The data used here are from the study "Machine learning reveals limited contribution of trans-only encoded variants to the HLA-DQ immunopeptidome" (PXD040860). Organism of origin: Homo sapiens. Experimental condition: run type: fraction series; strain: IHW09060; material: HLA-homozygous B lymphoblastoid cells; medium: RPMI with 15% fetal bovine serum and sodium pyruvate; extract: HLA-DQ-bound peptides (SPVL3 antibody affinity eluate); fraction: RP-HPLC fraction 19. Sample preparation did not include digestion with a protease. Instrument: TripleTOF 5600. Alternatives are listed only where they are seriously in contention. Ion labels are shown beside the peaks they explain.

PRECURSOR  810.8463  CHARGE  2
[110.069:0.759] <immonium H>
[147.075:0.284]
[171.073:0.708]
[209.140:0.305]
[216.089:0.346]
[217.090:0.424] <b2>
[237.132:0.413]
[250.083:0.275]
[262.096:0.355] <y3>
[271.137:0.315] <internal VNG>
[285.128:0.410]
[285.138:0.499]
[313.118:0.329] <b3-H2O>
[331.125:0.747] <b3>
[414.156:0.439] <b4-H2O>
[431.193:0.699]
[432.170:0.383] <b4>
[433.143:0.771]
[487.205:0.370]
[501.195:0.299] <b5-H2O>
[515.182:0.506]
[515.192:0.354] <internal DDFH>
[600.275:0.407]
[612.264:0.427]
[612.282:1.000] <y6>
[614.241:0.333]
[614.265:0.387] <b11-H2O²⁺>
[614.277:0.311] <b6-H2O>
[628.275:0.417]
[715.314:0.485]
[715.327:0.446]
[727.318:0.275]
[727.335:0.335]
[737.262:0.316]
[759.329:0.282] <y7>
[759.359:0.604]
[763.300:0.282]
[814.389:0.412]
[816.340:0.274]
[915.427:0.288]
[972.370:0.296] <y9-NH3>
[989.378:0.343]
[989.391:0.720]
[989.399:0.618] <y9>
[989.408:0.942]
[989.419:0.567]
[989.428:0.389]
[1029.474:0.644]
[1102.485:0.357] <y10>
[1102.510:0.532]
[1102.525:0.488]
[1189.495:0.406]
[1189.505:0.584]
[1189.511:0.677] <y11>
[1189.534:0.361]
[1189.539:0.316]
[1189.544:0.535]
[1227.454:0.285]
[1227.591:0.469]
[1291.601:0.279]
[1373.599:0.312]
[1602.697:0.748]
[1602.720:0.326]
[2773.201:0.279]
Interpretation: TDNTSLDDFHVNGGE
Match confidence: 0.99
Theoretical neutral mass: 1619.6700 Da
Precursor error: +5.0 ppm
Share of listed intensity explained: 29%
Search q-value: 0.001
Protein's organism: Homo sapiens
Neutral mass: 1619.678 Da
Stretches of unproven order: T1-D2, H10-N12, G13-E15